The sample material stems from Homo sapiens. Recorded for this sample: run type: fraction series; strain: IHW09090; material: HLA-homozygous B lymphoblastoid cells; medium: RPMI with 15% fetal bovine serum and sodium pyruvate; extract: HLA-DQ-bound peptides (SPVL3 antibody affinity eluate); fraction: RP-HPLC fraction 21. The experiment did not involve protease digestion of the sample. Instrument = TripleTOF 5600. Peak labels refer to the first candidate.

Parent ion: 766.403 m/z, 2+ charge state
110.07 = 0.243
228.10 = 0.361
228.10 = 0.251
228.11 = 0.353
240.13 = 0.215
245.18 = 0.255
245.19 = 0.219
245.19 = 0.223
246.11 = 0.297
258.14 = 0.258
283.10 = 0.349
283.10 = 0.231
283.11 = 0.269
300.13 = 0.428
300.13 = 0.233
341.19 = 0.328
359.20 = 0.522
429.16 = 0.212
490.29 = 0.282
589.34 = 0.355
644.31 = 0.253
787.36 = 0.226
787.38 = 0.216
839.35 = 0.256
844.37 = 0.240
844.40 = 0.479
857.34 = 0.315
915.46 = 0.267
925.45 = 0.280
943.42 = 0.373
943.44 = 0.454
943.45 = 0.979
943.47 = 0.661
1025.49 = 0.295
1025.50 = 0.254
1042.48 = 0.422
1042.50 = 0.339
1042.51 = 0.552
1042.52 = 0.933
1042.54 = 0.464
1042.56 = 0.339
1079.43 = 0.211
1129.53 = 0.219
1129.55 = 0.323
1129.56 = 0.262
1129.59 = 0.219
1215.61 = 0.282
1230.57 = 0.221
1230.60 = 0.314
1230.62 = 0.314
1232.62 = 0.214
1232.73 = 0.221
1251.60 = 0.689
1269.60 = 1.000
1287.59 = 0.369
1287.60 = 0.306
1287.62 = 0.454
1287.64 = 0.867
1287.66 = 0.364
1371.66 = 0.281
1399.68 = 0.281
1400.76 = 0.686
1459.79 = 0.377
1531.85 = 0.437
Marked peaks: y2 = 245.19, y5 = 490.29, b7 = 787.36, b8 = 844.37, b9 = 943.45, b10 = 1042.52, b11 = 1129.55, b12 = 1230.60, b13 = 1287.62, b13++ = 644.31, b9-H2O = 925.45, b10-NH3 = 1025.49, b13-H2O = 1269.60, internal STGL = 359.20
Plausible peptides:
- NSQEEKAGVVSTGLI - 99%
PTMs: none
Theoretical neutral mass: 1530.7890 Da
Matched intensity: 27%
Source protein: HLA class II histocompatibility antigen, DR beta 5 chain (HLA-DRB5, Q30154)
Residues: 163-177
Species: Homo sapiens